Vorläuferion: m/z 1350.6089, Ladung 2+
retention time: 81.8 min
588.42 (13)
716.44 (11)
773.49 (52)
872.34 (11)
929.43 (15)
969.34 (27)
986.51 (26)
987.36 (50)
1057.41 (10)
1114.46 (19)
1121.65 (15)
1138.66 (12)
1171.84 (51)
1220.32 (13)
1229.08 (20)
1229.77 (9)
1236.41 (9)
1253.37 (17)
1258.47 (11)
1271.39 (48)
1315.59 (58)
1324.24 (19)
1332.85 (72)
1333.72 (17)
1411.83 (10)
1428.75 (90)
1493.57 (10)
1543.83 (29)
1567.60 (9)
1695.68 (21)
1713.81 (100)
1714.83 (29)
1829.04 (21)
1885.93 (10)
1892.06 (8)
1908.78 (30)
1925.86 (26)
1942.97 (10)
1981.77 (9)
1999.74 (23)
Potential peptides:
* GWNTGNAGGGN[Deamidated]GLDLGSGGAGGVGGAGGAGNGR (confidence 98%)
Mods: deamidation on N11
Theoretical neutral mass: 2699.2032 Da
Mass error: +0.0 ppm
Intensity explained: 69%
Cleavages seen: 19 of 32
From protein: Spider silk-constituting element SpiCE-NMi1 (SpiCE-NMi1, A0A8X6WI55)
Protein positions: 473-505
Taxon: Trichonephila clavipes
Peak labels:
mz,ion
1713.81,y22
1428.75,y19
1315.59,y18
773.49,y10
1171.84,y16
987.36,b11
1543.83,y20
969.34,b11-18
1925.86,y25-17
986.51,y13
1999.74,y26
1829.04,y23
1229.08,y31^2+
1114.46,y15
1121.65,y29^2+
929.43,y12
1220.32,y31-18^2+
588.42,y7
872.34,b10 or y11
716.44,y9
1258.47,y17
1942.97,y25
1885.93,y24
1057.41,y14
1411.83,y19-17

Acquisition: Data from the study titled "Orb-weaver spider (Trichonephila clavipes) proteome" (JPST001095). The analysed material came from Trichonephila clavipes. Sample conditions: material: dragline silk. The proteins had been digested by trypsin. What were the spectra measured on? LTQ Orbitrap. Fragment tolerance: 0.5 m/z.